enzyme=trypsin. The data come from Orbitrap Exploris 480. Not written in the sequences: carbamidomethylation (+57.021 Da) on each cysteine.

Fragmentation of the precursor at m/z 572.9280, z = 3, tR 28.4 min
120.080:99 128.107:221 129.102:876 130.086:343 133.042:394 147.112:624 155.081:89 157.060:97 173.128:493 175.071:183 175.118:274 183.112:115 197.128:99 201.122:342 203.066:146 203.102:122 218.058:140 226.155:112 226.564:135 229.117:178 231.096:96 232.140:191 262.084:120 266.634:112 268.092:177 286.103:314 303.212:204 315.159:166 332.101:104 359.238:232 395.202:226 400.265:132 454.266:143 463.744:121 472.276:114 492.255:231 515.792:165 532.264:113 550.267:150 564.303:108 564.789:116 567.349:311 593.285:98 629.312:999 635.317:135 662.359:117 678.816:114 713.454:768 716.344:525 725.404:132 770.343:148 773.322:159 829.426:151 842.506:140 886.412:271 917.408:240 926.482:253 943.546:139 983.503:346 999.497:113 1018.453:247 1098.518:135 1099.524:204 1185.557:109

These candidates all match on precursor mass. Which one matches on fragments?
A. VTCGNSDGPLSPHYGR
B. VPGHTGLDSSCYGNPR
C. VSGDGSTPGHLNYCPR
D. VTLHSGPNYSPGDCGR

Option: A; peptide: VTCGNSDGPLSPHYGR.

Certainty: high, 99%
Assigned peaks: 629.312 y5+, 716.344 y6+, 173.128 a2+, 133.042 immonium C(cam), 983.503 y9+, 201.122 b2+, 175.118 y1+, 926.482 y8+, 492.255 y9++, 395.202 y3+, 232.140 y2+, 315.159 y5++, 829.426 y7+, 463.744 y8++, 183.112 b2-H2O+, 678.816 y13++, 532.264 y4+, 266.634 y4++, 1185.557 y11+, 332.101 internal-CGN, 593.285 y11++